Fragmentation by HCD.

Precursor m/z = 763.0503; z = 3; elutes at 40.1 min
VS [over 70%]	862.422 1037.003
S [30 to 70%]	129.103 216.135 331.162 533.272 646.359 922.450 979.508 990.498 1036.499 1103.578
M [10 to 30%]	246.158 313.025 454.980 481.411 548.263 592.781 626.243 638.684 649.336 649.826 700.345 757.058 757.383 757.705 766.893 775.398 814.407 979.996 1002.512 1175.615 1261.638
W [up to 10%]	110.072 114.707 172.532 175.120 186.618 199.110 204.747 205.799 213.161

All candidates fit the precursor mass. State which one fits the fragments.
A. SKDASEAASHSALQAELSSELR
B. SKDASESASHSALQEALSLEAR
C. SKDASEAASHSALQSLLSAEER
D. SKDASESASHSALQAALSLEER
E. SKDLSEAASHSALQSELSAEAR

SKDLSEAASHSALQSELSAEAR, option E.

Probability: 99%
Ions assigned:
110.072 imm(H)
175.120 y1
199.110 b2-17
216.135 b2
246.158 y2
331.162 b3
533.272 y5
548.263 b11-18^2+
592.781 b12^2+
646.359 y6
757.383 parent-17^3+
775.398 y7
814.407 y16^2+
862.422 y8
922.450 y18^2+
990.498 y9
1036.499 y20^2+
1037.003 y20^2+ M+1
1103.578 y10
1261.638 y12